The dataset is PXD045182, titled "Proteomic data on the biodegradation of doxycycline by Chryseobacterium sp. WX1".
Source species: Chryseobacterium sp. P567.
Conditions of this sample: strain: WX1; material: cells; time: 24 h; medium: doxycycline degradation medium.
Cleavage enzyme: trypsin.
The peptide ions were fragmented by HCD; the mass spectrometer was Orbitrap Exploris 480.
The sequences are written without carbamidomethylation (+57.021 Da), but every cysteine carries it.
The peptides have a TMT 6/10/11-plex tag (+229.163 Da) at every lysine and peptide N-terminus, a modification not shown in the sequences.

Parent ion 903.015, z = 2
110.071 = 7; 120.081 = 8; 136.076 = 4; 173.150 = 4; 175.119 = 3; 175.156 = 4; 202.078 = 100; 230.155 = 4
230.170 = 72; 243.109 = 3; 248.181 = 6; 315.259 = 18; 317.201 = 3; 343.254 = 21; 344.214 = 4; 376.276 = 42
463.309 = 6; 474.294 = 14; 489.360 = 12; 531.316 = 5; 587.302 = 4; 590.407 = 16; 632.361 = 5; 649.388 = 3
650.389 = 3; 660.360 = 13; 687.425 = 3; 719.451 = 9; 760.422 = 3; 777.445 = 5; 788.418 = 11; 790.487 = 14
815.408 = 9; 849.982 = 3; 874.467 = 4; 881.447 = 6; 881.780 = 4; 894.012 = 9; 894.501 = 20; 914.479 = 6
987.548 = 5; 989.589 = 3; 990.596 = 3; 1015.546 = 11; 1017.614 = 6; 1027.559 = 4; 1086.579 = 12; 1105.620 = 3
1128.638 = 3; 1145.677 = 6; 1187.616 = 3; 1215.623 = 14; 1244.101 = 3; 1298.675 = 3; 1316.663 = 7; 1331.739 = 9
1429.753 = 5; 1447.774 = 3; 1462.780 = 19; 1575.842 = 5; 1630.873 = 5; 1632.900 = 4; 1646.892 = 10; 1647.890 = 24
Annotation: 376.276 is y1 +K; 489.360 is y2 +L; 590.407 is y3 +T; 719.451 is y4 +E; 790.487 is y5 +A; 1017.614 is y7 +NL; 1145.677 is y8 +Q; 1331.739 is y10 +GE; 1462.780 is y11 +M; 343.254 is b1 +I; 474.294 is b2 +M; 531.316 is b3 +G; 660.360 is b4 +E; 788.418 is b5 +Q; 1015.546 is b7 +NL; 1086.579 is b8 +A; 1215.623 is b9 +E; 1316.663 is b10 +T; 1429.753 is b11 +L; 1128.638 is y8-NH3; 315.259 is a1; 632.361 is a4; 760.422 is a5; 987.548 is a7; 894.012 is parent-H2O^2; 894.501 is parent-NH3^2; 243.109 is internal QN; 230.170 is cleaved tag
Top hit: IMGEQNLAETLK
Probability: 99%
Mods: only the fixed ones | Calculated mass: 1804.0170 Da | Precursor neutral mass: 1804.015 Da | Cleavage: one end was not made by the enzyme